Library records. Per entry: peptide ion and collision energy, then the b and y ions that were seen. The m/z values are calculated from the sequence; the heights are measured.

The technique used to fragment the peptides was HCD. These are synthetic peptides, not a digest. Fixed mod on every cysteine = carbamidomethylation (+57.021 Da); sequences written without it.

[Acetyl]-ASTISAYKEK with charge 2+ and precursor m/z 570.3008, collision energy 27
147.113 80 y1
201.087 60 b2
276.155 70 y2
302.135 280 b3
363.195 10 y6^2
404.250 70 y3
415.219 140 b4
419.737 100 y7^2
470.261 190 y8^2
502.251 50 b5
513.777 539 y9^2
567.314 140 y4
573.288 20 b6
638.351 200 y5
725.383 999 y6
736.351 20 b7
838.467 320 y7
939.515 90 y8
993.489 50 b9
1026.547 70 y9

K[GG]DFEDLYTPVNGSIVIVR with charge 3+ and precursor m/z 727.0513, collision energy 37
175.119 230 y1
274.187 70 y2
358.172 130 b2
387.271 110 y3
486.340 220 y4
505.241 80 b3
527.324 70 y10^2
563.756 40 b8^2
577.848 20 y11^2
599.424 140 y5
634.283 70 b4
686.456 130 y6
743.477 420 y7
749.310 200 b5
857.520 999 y8
862.394 340 b6
956.589 280 y9
1025.457 80 b7
1053.641 729 y10
1126.505 60 b8
1154.689 60 y11

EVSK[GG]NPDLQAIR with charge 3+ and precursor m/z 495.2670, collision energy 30
175.119 270 y1
229.118 90 b2
244.153 20 y4^2
288.203 160 y2
300.695 50 y5^2
359.240 759 y3
406.735 599 y7^2
463.756 40 y8^2
487.299 999 y4
558.288 10 b4
584.825 30 y9^2
600.383 969 y5
628.341 110 y10^2
672.331 30 b5
677.875 10 y11^2
715.410 330 y6
769.384 30 b6
812.462 599 y7
884.411 30 b7
926.505 240 y8

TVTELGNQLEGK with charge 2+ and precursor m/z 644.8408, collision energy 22
147.113 20 y1
201.123 699 b2
204.134 320 y2
302.171 180 b3
333.177 190 y3
429.738 30 y8^2
431.214 230 b4
446.261 90 y4
494.259 10 y9^2
544.298 210 b5
544.783 949 y10^2
574.320 40 y5
594.317 30 y11^2
601.319 40 b6
688.362 130 y6
715.362 10 b7
745.384 989 y7
843.421 40 b8
858.468 460 y8
956.505 60 b9
987.511 250 y9
1085.547 100 b10
1088.558 999 y10
1142.569 10 b11

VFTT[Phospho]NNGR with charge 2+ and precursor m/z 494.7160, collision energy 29
175.119 140 y1
232.140 100 y2
247.144 869 b2
346.183 300 y3
348.192 130 b3
371.648 110 y6^2
445.182 609 y7^2
460.226 609 y4
641.240 180 y5
742.288 999 y6
889.356 380 y7

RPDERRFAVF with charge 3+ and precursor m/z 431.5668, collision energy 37
166.086 460 y1
254.161 120 b2
265.155 70 y2
327.670 20 b5^2
369.188 799 b3
398.235 200 y6^2
405.720 20 b6^2
462.756 999 y7^2
479.254 20 b7^2
483.260 20 y4
498.231 60 b4
514.773 50 b8^2
520.270 40 y8^2
564.307 30 b9^2
568.796 200 y9^2
639.361 40 y5
654.332 20 b5

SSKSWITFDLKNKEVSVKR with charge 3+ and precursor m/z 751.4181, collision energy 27
175.071 52 b2
175.119 364 y1
303.166 166 b3
390.198 208 b4
480.285 94 y8^2
489.314 62 y4
544.333 104 y9^2
576.278 125 b5
588.383 156 y5
600.875 385 y10^2
658.388 73 y11^2
704.367 62 b12^2
717.425 250 y6
731.922 146 y12^2
768.414 104 b13^2
782.446 572 y13^2
838.988 458 y14^2
845.520 104 y7
932.028 572 y15^2
959.563 260 y8
975.544 999 y16^2
1039.591 156 y17^2
1052.505 125 b9
1087.658 62 y9
1165.589 42 b10

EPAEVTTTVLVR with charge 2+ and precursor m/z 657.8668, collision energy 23
175.119 190 y1
227.103 30 b2
274.187 130 y2
298.140 30 b3
387.271 270 y3
427.182 70 b4
444.779 20 y8^2
486.340 120 y4
509.301 10 y9^2
526.251 70 b5
544.819 50 y10^2
587.388 190 y5
593.346 110 y11^2
627.298 10 b6
688.435 350 y6
789.483 999 y7
888.551 390 y8
1017.594 60 y9
1088.631 60 y10

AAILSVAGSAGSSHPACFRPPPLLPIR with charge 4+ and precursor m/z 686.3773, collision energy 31
143.081 73 b2
175.119 88 y1
256.166 602 b3
369.250 118 b4
456.282 44 b5
555.350 15 b6
615.670 15 y16^3
634.677 103 y17^3
658.356 147 y18^3
687.367 455 y19^3
706.374 749 y20^3
718.913 15 y12^2
730.053 999 y21^3
763.076 353 y22^3
767.440 705 y13^2
786.751 73 b24^3
792.086 573 y23^3
829.781 235 y24^3
835.969 176 y14^2
867.476 15 y25^3
879.485 176 y15^2
923.001 118 y16^2
951.512 382 y17^2
987.031 235 y18^2
1030.547 118 y19^2
1059.057 235 y20^2
1094.576 235 y21^2

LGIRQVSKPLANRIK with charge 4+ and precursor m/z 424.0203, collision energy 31
147.113 80 y1
171.113 50 b2
260.197 10 y2
271.176 20 y7^3
301.193 10 y5^2
357.735 20 y6^2
406.261 719 y7^2
416.298 10 y3
440.298 10 b4
470.309 40 y8^2
470.628 30 y12^3
478.628 40 b13^3
490.306 20 b9^2
508.323 130 y13^3
513.825 30 y9^2
516.323 20 b14^3
527.330 999 y14^3
530.341 80 y4
563.359 10 y10^2
568.357 30 b5
601.378 250 y5
667.425 20 b6
714.462 120 y6
754.457 20 b7
811.515 250 y7
882.552 10 b8

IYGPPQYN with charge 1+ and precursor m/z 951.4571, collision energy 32
133.061 40 y1
277.155 40 b2
296.124 30 y2
334.176 100 b3
424.183 30 y3
431.229 40 b4
521.235 320 y4
618.288 999 y5
656.340 70 b6
675.310 250 y6
819.404 80 b7

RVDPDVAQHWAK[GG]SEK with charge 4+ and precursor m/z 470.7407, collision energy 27
147.113 50 y1
256.177 50 b2
276.155 20 y2
292.145 30 b5^2
341.680 10 b6^2
363.187 60 y3
371.204 679 b3
400.204 40 y9^3
433.226 40 y10^3
468.257 220 b4
500.254 260 y7^2
503.920 80 y12^3
509.757 10 b9^2
564.283 110 y8^2
583.283 999 b5
599.802 899 y9^2
605.325 60 y4
638.315 20 b11^2
649.336 450 y10^2
676.362 110 y5
682.352 110 b6
706.849 130 y11^2
755.376 30 y12^2
862.442 150 y6
999.501 80 y7